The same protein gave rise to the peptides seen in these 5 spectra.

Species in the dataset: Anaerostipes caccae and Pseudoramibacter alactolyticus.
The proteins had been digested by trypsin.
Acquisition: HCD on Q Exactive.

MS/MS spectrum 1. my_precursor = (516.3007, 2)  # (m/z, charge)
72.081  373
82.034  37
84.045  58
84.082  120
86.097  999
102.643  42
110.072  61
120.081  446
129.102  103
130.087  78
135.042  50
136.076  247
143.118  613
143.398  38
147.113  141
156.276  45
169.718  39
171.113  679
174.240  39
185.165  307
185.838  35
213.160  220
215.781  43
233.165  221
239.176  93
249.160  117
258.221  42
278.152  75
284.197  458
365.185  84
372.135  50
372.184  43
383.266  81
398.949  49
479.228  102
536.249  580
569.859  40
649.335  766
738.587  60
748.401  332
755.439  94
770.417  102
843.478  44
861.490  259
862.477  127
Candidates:
* AVLVLGGGSMK, probability 99%
Peak labels: immonium V 72.081, immonium K-NH3 84.082, immonium L/I 86.097, y1-H2O 129.102, y1-NH3 130.087, a2 143.118, y1 147.113, b2 171.113, int VL-CO 185.165, int VL 213.160, y2 278.152, b3 284.197, y3 365.185, b4 383.266, y5 479.228, y6 536.249, y7 649.335, y8 748.401, y9-H2O 843.478, y9 861.490

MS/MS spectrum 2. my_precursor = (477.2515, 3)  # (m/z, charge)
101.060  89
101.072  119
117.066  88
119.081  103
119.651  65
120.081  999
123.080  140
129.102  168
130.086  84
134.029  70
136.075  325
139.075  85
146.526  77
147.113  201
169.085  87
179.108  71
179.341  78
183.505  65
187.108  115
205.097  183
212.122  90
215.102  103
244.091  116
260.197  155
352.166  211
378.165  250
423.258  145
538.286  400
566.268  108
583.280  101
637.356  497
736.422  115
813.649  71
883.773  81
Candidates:
* FGFVDQVVDYLK, probability 99%
Peak labels: immonium Q 101.072, immonium F 120.081, y1-H2O 129.102, y1-NH3 130.086, immonium Y 136.075, y1 147.113, int VD-CO 187.108, b2 205.097, int VD 215.102, int DQ 244.091, y2 260.197, b3 352.166, int VDY 378.165, y3 423.258, y4 538.286, y5 637.356, y6 736.422

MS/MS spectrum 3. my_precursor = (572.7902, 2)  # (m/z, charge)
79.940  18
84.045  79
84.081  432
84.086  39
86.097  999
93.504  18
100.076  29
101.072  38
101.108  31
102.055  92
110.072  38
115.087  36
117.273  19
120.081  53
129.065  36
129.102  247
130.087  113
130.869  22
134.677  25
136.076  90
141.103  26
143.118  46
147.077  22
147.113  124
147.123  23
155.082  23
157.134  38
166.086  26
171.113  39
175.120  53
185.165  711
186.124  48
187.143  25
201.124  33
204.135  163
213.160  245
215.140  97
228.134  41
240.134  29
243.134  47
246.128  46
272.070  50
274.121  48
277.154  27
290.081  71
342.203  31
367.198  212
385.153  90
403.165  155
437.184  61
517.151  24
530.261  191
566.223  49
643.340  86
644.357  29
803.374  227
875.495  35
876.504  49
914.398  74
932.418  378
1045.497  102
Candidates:
* VLEC[Carbamidomethyl]IYYGK, probability 99%
Peak labels: immonium E-H2O 84.045, immonium K-NH3 84.081, immonium L/I 86.097, immonium K 101.108, immonium E 102.055, y1-H2O 129.102, y1-NH3 130.087, immonium Y 136.076, y1 147.113, a2 185.165, y2-H2O 186.124, y2 204.135, b2 213.160, int LE-CO 215.140, int LE 243.134, int C[Carbamidomethyl]I-CO 246.128, int EC[Carbamidomethyl]-H2O 272.070, int C[Carbamidomethyl]I 274.121, int IY 277.154, int EC[Carbamidomethyl] 290.081, b3 342.203, y3 367.198, int LEC[Carbamidomethyl]-H2O 385.153, int LEC[Carbamidomethyl] 403.165, int C[Carbamidomethyl]IY 437.184, y4 530.261, y5 643.340, y6 803.374, y7 932.418, y8 1045.497

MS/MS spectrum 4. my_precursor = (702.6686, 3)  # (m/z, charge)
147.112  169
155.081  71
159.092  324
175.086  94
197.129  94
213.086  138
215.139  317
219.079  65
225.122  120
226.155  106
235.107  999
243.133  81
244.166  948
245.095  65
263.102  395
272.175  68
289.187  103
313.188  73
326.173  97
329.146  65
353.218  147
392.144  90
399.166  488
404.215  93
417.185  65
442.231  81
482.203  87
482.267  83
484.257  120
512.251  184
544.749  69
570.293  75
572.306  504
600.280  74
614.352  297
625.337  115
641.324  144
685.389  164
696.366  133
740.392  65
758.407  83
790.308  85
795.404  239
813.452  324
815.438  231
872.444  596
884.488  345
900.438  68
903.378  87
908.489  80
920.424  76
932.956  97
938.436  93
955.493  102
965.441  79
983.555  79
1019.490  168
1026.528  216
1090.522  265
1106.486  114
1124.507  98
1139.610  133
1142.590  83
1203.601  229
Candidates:
* DFEPDWIIAM[Oxidation]GGGSPIDAAK, probability 99%
Peak labels: y1 147.112, immonium W 159.092, a2 235.107, b2-H2O 245.095, b2 263.102, y3 289.187, int PID 326.173, b3 392.144, int PDW 399.166, y4 404.215, int PDWI 512.251, y6 614.352, int PDWII 625.337, y8-H2O 740.392, y8 758.407, b6 790.308, y9 815.438, y10 872.444, b7 903.378, y11 1019.490, y12-CH4SO 1026.528, y12 1090.522, y13-CH4SO 1139.610, y13 1203.601

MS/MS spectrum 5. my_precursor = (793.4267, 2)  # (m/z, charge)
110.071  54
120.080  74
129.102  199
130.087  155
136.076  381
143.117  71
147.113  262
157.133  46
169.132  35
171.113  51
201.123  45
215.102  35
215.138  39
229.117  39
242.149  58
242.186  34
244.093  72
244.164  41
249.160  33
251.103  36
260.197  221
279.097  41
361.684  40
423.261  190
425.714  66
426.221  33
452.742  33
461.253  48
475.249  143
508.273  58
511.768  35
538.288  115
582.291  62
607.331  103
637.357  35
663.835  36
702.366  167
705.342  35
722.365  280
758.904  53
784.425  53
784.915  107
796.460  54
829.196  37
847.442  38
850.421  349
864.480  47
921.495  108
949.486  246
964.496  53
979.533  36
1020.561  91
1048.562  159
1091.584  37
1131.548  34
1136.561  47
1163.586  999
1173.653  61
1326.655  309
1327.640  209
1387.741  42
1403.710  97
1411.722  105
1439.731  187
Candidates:
* RFGFVDQVVDYLK, probability 99%
Peak labels: immonium F 120.080, y1-H2O 129.102, y1-NH3 130.087, immonium Y 136.076, y1 147.113, int VD 215.102, y2-H2O 242.186, int DQ 244.093, int DY-CO 251.103, y2 260.197, int DY 279.097, b6++ 361.684, y3 423.261, b7++ 425.714, b8++ 475.249, b4 508.273, y4 538.288, b10++ 582.291, b5 607.331, y5 637.357, b11++ 663.835, b6-NH3 705.342, b6 722.365, precursor-H2O++ 784.425, precursor-NH3++ 784.915, b7 850.421, y7 864.480, a8 921.495, b8 949.486, a9 1020.561, b9 1048.562, b10 1163.586, b11 1326.655, y12-H2O 1411.722, b12 1439.731

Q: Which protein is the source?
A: NADPH-dependent butanol dehydrogenase (adh, B0ME48, Anaerostipes caccae).

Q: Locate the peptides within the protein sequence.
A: AVLVLGGGSMK (28-38), RFGFVDQVVDYLK (39-51), FGFVDQVVDYLK (40-51), DFEPDWIIAMGGGSPIDAAK (81-100), VLECIYYGK (379-387).

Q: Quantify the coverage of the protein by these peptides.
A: Covered: 53 of 391 residues = 14%.